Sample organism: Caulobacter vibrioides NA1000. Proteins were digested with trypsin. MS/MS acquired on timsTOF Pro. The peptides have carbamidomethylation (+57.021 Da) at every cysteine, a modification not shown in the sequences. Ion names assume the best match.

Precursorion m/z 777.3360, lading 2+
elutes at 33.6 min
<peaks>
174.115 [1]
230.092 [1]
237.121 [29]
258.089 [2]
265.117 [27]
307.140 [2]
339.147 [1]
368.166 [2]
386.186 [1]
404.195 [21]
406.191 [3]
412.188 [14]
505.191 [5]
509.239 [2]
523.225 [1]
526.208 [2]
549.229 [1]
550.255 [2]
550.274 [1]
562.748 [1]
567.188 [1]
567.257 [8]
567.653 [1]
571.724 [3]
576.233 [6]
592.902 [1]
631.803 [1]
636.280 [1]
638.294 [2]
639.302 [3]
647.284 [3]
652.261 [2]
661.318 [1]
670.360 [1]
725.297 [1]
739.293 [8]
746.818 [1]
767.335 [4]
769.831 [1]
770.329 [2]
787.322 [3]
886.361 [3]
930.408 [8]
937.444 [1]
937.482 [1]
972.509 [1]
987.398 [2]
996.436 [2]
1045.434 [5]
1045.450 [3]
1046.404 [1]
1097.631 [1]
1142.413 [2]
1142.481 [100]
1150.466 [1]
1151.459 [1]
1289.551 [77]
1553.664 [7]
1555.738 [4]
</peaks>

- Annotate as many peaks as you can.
  307.140 = y2, 404.195 = y3, 567.257 = y4, 638.294 = y5, 767.335 = y6, 930.408 = y7, 1045.434 = y8, 523.225 = y8^2, 1142.481 = y9, 1289.551 = y10, 265.117 = b2, 412.188 = b3, 509.239 = b4, 787.322 = b6, 987.398 = b8, 1150.466 = b9, 386.186 = y3-H2O, 562.748 = y9-H2O^2, 636.280 = y10-H2O^2, 237.121 = a2, 1553.664 = precursor, 258.089 = int PC, 505.191 = int PDYE, 739.293 = int PDYEAY

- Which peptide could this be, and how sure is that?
  TYFPDYEAYPCK (almost certain)

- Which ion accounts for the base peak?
  At m/z 1142.481 the ion is y9, which denotes the last 9 residues (PDYEAYPCK), charge 1+.

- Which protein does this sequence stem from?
  prephenate dehydratase (CCNA_03028, A0A0H3CAK0), residues 23 to 34.